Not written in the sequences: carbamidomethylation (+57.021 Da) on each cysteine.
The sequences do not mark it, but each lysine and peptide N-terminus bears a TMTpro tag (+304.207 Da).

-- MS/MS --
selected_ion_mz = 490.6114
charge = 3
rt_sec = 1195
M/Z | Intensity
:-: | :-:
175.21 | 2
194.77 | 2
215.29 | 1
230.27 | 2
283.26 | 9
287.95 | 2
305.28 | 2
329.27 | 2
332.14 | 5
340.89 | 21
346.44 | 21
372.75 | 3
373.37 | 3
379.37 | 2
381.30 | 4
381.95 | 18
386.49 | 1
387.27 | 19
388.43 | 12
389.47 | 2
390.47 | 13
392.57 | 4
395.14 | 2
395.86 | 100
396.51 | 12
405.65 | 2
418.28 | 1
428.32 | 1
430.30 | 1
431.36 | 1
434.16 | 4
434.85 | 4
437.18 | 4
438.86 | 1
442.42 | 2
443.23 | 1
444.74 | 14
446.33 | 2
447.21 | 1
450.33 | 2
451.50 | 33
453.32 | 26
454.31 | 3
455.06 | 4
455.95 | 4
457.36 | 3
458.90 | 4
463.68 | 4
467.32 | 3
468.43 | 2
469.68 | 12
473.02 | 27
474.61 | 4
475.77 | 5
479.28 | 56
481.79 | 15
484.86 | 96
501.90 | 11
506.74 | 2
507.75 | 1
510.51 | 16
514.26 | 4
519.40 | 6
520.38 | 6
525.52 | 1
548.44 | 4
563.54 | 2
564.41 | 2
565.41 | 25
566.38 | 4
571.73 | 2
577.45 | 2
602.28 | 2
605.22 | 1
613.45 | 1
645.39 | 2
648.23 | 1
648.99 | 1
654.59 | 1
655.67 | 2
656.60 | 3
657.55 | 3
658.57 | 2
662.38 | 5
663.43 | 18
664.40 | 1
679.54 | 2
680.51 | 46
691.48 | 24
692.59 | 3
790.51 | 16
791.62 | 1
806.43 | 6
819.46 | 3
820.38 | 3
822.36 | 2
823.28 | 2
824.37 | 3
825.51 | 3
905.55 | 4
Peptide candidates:
- SQGNVDNK	99%
Mods: only the fixed ones; Elemental formula: C49[13C]14H106N14[15N]4O21; Theoretical neutral mass: 1468.8131 Da; Error: -0.5 ppm; Matched intensity: 57%; Bonds covered: 5 of 7; Protein: Mortality factor 4-like protein 2 (MORF4L2, Q15014); Protein positions: 168-175; Species: Homo sapiens; Observed mass: 1468.812 Da
Peaks accounted for: 395.86 b5++, 484.86 p-H2O+++, 680.51 y3+, 451.50 y1+, 453.32 b6++, 565.41 y2+, 691.48 b4+, 340.89 y3++, 346.44 b4++, 663.43 y3-NH3+, 790.51 b5+, 510.51 b7++, 390.47 y4++, 283.26 y2++, 520.38 b2+, 905.55 b6+, 548.44 y2-NH3+, 566.38 y2+ 13C, 692.59 b4+ 13C, 664.40 y3-NH3+ 13C, 791.62 b5+ 13C

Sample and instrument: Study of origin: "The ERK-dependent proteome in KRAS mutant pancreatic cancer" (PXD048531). Sample source (organism): Homo sapiens. Cleavage enzyme: trypsin. Measured on Orbitrap Fusion Lumos (CID). Fragment tolerance: 0.5 m/z.